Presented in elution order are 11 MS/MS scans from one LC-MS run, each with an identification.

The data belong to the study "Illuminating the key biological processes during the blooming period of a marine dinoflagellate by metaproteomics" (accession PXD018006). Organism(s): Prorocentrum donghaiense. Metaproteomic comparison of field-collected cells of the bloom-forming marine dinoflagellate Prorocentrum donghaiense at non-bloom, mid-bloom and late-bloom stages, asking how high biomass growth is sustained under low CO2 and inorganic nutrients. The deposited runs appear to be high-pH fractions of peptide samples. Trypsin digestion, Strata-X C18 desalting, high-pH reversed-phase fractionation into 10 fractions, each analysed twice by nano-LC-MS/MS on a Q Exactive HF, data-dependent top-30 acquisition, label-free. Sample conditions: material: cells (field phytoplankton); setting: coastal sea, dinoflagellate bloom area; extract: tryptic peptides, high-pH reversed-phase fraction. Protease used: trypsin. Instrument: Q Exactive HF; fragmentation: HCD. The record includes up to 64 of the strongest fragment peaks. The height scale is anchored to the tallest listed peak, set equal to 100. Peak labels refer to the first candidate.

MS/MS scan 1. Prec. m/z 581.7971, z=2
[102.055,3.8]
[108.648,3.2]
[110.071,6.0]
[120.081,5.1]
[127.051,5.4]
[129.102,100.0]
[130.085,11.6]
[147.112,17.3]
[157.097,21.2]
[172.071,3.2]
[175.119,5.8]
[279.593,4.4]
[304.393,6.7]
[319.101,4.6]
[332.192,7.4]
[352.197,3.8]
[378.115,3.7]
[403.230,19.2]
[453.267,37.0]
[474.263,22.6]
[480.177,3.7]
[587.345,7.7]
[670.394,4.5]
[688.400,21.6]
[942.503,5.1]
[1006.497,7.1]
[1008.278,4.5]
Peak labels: 147.112: y1; 332.192: y3; 403.230: y4; 474.263: y5; 587.345: y6; 688.400: y7; 1006.497: y10; 157.097: b2; 130.085: y1-NH3; 942.503: y10-CH4SO; 129.102: a2; 172.071: int GN
Proposed peptides:
#1 GVGNM[Oxidation]TLAAGQK, 99%
Theoretical neutral mass: 1161.5812 Da; Residues whose order the peaks leave open: G1-V2, G3-M5, G10-Q11

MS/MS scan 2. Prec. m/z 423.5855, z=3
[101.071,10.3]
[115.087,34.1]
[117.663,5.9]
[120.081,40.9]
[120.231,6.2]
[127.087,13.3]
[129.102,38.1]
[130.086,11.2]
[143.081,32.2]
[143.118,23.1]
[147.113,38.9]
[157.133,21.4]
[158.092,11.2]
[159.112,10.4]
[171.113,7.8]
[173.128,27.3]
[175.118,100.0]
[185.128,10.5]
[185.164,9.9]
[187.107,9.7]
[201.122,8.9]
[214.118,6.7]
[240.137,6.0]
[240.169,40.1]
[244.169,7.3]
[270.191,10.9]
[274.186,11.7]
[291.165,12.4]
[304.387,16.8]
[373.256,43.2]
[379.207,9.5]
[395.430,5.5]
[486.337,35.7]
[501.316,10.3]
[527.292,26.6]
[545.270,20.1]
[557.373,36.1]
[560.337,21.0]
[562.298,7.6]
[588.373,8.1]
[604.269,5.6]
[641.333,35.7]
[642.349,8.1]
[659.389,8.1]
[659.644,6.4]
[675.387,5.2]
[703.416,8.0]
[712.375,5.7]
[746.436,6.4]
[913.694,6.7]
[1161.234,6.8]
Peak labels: 175.118: y1; 274.186: y2; 373.256: y3; 486.337: y4; 557.373: y5; 270.191: b2; 527.292: b4; 641.333: b5; 712.375: b6; 158.092: y1-NH3; 127.087: b2-NH3^2; 101.071: Q immonium
Proposed peptides:
#1 RLEQNAALVVR, 99%
Theoretical neutral mass: 1267.7361 Da; Residues whose order the peaks leave open: R1-L2, E3-Q4

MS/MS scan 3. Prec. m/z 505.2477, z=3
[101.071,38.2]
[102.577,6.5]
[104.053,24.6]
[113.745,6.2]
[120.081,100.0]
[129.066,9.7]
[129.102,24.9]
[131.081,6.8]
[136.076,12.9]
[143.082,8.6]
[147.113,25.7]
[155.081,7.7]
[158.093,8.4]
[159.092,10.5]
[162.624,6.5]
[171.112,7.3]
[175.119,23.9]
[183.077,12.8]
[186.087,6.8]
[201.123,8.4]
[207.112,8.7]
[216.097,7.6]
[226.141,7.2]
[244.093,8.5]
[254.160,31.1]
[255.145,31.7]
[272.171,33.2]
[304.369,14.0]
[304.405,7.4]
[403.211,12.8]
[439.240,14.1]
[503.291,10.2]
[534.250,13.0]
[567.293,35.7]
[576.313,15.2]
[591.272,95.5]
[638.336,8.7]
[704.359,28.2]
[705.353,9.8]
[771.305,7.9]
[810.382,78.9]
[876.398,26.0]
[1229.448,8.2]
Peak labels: 175.119: y1; 272.171: y2; 403.211: y3; 534.250: y4; 591.272: y5; 704.359: y6; 876.398: y8; 254.160: b2; 439.240: b4; 567.293: b5; 638.336: b6; 810.382: b8; 158.093: y1-NH3; 255.145: y2-NH3; 129.066: int AG; 155.081: int PG; 171.112: int LG; 186.087: int GQ; 244.093: int AGD; 101.071: Q immonium; 104.053: M immonium
Proposed peptides:
#1 RPGQQAGDLGMMPR, 90%
Theoretical neutral mass: 1512.7290 Da; Residues whose order the peaks leave open: R1-P2, G3-Q4, G7-D8

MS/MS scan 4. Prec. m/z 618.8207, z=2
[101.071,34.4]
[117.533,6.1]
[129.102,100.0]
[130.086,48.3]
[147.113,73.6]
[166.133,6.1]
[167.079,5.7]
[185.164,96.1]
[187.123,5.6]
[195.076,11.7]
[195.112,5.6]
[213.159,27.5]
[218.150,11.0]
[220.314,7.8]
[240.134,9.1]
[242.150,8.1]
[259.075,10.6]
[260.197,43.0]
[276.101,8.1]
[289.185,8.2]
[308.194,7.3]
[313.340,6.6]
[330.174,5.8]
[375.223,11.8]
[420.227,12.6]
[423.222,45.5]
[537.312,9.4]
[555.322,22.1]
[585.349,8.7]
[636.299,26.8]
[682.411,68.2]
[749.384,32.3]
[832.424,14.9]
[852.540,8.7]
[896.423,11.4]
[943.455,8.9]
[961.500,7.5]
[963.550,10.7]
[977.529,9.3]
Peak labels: 147.113: y1; 218.150: y2; 289.185: y3; 420.227: y4; 636.299: y6; 749.384: y7; 896.423: y8; 213.159: b2; 129.102: y1-H2O; 130.086: y1-NH3; 832.424: y8-CH4SO; 185.164: a2; 242.150: int IQ; 276.101: int QM[Oxidation]; 101.071: Q immonium
Proposed peptides:
#1 VIQM[Oxidation]LTDMAAK, 99%
Theoretical neutral mass: 1235.6254 Da; Residues whose order the peaks leave open: V1-I2, T6-D7

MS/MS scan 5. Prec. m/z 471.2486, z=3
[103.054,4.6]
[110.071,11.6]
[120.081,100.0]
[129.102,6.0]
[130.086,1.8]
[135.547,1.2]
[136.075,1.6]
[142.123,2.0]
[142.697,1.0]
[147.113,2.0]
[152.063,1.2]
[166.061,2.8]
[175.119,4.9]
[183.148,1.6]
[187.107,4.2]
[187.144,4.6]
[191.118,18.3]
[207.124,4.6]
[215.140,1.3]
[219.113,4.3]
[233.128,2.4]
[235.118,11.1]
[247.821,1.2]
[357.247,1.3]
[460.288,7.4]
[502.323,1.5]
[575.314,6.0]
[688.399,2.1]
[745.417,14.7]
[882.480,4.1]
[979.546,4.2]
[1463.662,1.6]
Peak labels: 175.119: y1; 460.288: y4; 575.314: y5; 688.399: y6; 745.417: y7; 882.480: y8; 219.113: b2; 191.118: a2; 187.144: int IT-CO; 207.124: int PH-CO; 215.140: int IT; 235.118: int PH; 110.071: H immonium; 120.081: F immonium
Proposed peptides:
#1 FADVPHGLDAITR, 99%
Theoretical neutral mass: 1410.7256 Da; Residues whose order the peaks leave open: F1-A2, D3-P5, A10-T12

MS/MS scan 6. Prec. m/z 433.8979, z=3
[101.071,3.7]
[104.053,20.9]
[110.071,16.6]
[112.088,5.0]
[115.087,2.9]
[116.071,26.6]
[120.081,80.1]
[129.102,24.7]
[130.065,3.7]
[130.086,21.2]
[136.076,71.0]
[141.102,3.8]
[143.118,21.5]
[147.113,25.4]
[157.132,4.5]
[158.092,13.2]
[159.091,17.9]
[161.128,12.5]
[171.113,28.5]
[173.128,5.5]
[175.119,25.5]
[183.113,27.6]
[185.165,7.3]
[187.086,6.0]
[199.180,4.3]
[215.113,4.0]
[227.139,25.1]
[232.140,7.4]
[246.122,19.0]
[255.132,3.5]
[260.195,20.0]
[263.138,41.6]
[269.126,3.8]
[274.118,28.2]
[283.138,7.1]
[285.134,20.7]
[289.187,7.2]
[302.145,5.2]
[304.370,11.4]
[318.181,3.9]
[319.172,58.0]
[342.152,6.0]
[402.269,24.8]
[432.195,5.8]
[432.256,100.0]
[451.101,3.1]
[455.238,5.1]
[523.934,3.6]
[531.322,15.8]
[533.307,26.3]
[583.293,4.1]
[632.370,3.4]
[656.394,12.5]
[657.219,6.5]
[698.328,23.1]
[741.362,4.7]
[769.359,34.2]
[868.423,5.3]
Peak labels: 175.119: y1; 232.140: y2; 319.172: y3; 432.256: y4; 531.322: y5; 285.134: b2; 342.152: b3; 455.238: b4; 583.293: b6; 698.328: b7; 769.359: b8; 868.423: b9; 158.092: y1-NH3; 215.113: y2-NH3; 302.145: y3-NH3; 741.362: a8; 143.118: int GL-CO; 171.113: int GL; 110.071: H immonium; 112.088: R-NH3 immonium; 120.081: F immonium
Proposed peptides:
#1 FHGLGADAVLSGR, 99%
Theoretical neutral mass: 1298.6731 Da; Residues whose order the peaks leave open: F1-H2, G5-A6

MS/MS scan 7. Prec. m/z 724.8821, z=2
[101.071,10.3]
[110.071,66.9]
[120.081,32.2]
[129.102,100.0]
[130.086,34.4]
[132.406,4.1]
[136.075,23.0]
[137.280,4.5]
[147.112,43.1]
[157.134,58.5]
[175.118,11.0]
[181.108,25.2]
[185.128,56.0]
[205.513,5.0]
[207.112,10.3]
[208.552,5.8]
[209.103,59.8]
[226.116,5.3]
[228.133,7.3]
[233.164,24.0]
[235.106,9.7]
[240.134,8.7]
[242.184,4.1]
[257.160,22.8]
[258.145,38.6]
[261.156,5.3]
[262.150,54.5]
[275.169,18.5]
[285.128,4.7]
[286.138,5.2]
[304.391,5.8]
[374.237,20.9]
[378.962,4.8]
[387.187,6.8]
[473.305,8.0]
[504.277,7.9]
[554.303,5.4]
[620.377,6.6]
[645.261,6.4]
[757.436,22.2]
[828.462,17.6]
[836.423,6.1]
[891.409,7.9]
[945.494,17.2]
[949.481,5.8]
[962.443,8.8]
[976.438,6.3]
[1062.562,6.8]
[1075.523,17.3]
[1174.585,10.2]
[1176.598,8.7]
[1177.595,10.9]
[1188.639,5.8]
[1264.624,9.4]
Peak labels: 147.112: y1; 275.169: y2; 374.237: y3; 473.305: y4; 620.377: y5; 757.436: y6; 828.462: y7; 1062.562: y9; 1177.595: y10; 1264.624: y11; 185.128: b2; 387.187: b4; 976.438: b9; 1075.523: b10; 1174.585: b11; 129.102: y1-H2O; 130.086: y1-NH3; 257.160: y2-H2O; 258.145: y2-NH3; 157.134: a2; 181.108: int AH-CO; 207.112: int SF-CO; 209.103: int AH; 228.133: int VQ; 235.106: int SF; 101.071: Q immonium; 110.071: H immonium; 120.081: F immonium
Proposed peptides:
#1 LASDSFAHFVVQK, 99%
Theoretical neutral mass: 1447.7460 Da; Residues whose order the peaks leave open: L1-A2, S5-F6

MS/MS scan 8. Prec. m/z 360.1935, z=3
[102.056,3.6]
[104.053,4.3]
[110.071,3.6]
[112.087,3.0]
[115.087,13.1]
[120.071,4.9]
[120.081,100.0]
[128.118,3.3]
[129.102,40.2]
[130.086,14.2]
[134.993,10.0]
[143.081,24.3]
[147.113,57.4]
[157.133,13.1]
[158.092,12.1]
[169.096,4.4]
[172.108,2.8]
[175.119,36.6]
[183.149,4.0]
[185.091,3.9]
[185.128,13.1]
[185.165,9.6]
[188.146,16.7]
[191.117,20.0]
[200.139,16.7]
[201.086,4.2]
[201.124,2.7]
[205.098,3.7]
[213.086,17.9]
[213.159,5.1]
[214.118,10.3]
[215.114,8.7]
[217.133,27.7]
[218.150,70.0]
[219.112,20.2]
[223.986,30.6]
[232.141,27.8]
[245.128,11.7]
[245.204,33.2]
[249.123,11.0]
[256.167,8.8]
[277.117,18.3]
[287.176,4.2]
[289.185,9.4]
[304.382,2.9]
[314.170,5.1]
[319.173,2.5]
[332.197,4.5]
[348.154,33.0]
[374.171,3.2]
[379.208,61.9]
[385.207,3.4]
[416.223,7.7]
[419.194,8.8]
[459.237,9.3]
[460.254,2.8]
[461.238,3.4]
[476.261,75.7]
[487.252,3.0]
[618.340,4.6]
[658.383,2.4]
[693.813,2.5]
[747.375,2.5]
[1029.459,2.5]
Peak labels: 175.119: y1; 232.141: y2; 379.208: y3; 476.261: y4; 618.340: y6; 747.375: y7; 185.128: b2; 332.197: b3; 461.238: b4; 158.092: y1-NH3; 215.114: y2-NH3; 459.237: y4-NH3; 157.133: a2; 348.154: int AFE; 419.194: int AFEA; 102.056: E immonium; 112.087: R-NH3 immonium; 120.081: F immonium
Proposed peptides:
#1 LAFEAAPFGR, 99%
Theoretical neutral mass: 1077.5607 Da; Residues whose order the peaks leave open: L1-A2

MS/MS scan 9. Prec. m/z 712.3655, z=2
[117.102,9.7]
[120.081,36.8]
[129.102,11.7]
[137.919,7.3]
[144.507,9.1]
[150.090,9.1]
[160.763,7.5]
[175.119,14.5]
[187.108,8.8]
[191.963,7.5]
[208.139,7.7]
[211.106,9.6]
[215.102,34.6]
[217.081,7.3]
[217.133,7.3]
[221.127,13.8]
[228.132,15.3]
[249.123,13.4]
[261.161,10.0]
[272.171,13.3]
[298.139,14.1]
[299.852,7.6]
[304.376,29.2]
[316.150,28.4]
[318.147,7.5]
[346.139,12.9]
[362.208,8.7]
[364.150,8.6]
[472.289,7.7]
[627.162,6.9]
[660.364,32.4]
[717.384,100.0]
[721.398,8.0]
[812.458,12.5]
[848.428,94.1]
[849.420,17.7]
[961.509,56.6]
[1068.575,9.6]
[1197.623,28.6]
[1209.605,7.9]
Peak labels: 175.119: y1; 272.171: y2; 472.289: y4; 660.364: y6; 717.384: y7; 848.428: y8; 961.509: y9; 215.102: b2; 316.150: b3; 298.139: b3-H2O; 187.108: a2; 217.081: int DT; 221.127: int TF-CO; 249.123: int TF; 261.161: int FL; 346.139: int DTF-H2O; 362.208: int TFL; 364.150: int DTF; 120.081: F immonium
Proposed peptides:
#1 VDTFLMGSTSLPR, 99%
Theoretical neutral mass: 1422.7177 Da; Residues whose order the peaks leave open: V1-D2, S8-T9, S10-L11

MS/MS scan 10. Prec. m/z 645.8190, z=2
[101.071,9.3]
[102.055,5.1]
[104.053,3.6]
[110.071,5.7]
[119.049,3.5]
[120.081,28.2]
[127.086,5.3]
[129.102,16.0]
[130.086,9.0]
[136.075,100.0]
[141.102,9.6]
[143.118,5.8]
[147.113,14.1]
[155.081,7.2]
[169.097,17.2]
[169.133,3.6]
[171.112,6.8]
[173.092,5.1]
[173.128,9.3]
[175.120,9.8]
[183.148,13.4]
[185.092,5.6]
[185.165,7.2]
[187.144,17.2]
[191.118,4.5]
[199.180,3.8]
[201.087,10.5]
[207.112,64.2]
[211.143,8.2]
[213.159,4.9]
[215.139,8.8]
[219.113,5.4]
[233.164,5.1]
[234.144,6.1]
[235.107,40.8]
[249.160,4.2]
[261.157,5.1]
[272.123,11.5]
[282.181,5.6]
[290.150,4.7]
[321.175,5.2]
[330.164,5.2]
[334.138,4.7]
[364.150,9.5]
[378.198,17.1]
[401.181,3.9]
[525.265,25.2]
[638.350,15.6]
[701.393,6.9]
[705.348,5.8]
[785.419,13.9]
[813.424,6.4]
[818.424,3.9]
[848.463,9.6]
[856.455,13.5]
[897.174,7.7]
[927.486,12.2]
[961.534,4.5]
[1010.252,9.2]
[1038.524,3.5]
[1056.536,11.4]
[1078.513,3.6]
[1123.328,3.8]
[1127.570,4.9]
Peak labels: 147.113: y1; 234.144: y2; 321.175: y3; 378.198: y4; 525.265: y5; 638.350: y6; 785.419: y7; 856.455: y8; 927.486: y9; 1056.536: y10; 1127.570: y11; 235.107: b2; 364.150: b3; 129.102: y1-H2O; 130.086: y1-NH3; 1038.524: y10-H2O; 207.112: a2; 173.092: int AE-CO; 191.118: int AF-CO; 201.087: int AE; 219.113: int AF; 233.164: int FL-CO; 261.157: int FL; 272.123: int AEA; 290.150: int AAF; 102.055: E immonium; 120.081: F immonium; 136.075: Y immonium
Proposed peptides:
#1 YAEAAFLFGSSK, 99%
Theoretical neutral mass: 1289.6292 Da; Residues whose order the peaks leave open: none

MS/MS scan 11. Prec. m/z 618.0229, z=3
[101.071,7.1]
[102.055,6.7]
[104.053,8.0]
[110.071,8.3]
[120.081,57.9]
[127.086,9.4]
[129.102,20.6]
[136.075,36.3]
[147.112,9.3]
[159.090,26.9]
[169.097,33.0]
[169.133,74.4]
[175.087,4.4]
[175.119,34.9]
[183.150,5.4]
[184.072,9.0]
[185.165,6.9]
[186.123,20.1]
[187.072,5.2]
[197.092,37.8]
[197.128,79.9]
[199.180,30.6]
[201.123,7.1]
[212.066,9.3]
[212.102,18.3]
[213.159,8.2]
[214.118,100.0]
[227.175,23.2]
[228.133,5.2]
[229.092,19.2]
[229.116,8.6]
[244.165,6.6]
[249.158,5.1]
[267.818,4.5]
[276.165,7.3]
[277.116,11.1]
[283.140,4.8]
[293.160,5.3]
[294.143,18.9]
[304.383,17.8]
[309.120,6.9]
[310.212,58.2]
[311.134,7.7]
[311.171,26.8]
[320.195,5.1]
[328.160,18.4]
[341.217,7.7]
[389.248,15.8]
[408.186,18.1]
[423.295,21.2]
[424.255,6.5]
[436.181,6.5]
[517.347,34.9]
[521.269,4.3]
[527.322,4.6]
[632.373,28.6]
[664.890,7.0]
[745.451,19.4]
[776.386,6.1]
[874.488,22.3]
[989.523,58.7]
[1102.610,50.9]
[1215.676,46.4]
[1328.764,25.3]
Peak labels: 175.119: y1; 276.165: y2; 389.248: y3; 517.347: y4; 632.373: y5; 745.451: y6; 874.488: y7; 989.523: y8; 1102.610: y9; 1215.676: y10; 1328.764: y11; 664.890: y11^2; 214.118: b2; 328.160: b3; 197.092: b2-NH3; 311.134: b3-NH3; 408.186: b4-NH3; 186.123: a2; 169.133: int PV-CO; 185.165: int VI-CO; 197.128: int PV; 199.180: int IL-CO; 201.123: int LD-CO; 212.102: int NP; 213.159: int VI; 227.175: int IL; 229.092: int NN; 229.116: int LD; 310.212: int PVI; 311.171: int NPV; 423.295: int PVIL; 424.255: int NPVI; 102.055: E immonium
Proposed peptides:
#1 VNNPVILLDEIDKLTR, 99%
Theoretical neutral mass: 1851.0466 Da; Residues whose order the peaks leave open: V1-N2, P4-V5